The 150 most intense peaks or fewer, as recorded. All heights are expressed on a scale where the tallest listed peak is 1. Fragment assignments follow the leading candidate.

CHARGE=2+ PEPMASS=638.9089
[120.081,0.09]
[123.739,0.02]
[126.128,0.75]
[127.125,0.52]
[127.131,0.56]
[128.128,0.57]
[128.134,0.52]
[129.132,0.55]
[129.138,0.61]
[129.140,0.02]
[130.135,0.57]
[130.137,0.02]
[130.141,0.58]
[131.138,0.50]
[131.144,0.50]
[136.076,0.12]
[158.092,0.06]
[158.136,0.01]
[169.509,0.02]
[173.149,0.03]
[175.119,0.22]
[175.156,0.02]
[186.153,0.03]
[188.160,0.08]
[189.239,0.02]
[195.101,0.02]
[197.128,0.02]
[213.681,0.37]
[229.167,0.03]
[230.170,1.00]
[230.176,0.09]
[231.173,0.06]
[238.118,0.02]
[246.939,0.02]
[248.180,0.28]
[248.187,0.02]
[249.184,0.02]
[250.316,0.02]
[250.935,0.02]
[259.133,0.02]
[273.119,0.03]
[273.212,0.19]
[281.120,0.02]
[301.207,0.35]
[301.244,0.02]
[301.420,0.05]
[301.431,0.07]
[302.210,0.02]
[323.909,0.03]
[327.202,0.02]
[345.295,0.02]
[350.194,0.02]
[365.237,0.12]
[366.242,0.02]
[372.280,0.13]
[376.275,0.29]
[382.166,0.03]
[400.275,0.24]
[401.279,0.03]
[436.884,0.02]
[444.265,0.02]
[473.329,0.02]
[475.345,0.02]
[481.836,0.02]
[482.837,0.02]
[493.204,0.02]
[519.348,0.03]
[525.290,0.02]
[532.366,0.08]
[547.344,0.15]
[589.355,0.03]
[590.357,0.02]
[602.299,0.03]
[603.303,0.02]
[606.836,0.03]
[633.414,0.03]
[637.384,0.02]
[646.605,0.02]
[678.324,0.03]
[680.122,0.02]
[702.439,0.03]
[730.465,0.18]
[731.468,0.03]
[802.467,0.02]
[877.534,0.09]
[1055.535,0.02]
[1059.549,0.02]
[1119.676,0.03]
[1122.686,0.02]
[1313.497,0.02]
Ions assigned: 120.081 Imm-F | 126.128 tag reporter | 127.125 tag reporter | 127.131 tag reporter | 128.128 tag reporter | 128.134 tag reporter | 129.132 tag reporter | 129.138 tag reporter | 129.140 tag reporter | 130.135 tag reporter | 130.137 tag reporter | 130.141 tag reporter | 131.138 tag reporter | 131.144 tag reporter | 230.170 tag ion | 231.173 tag ion M+1 | 273.212 a1 | 301.207 b1 | 372.280 a2 | 376.275 y1 | 400.275 b2 | 401.279 b2 M+1 | 475.345 y2 | 519.348 a3 | 532.366 y3 | 547.344 b3 | 633.414 y4 | 730.465 y5 | 731.468 y5 M+1 | 802.467 b6 | 877.534 y6
Likeliest peptide: (+229.16)-AVFPTGVK(+229.16) (0.99)
Mods: a TMT 6/10/11-plex tag on the N-terminus and a TMT 6/10/11-plex tag on K8; Error: +5.9 ppm; Bonds covered: 7 of 7; Protein match: Gamma-tubulin complex component 6 (Tubgcp6, G5E8P0); Location: 492-499; Protein's organism: Mus musculus; Residues whose order the peaks leave open: none

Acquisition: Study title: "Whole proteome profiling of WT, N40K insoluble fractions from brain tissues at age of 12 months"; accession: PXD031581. The origin of the sample is Mus musculus. Experimental condition: run type: fraction series; material: hippocampus; time: 12 months of age; extract: RIPA-insoluble fraction (8 M urea, 2% SDS); tmt mix: wild type and N40K transgenic; fraction: 29. For digestion, trypsin was used. Spectra were recorded on Q Exactive HF using HCD fragmentation.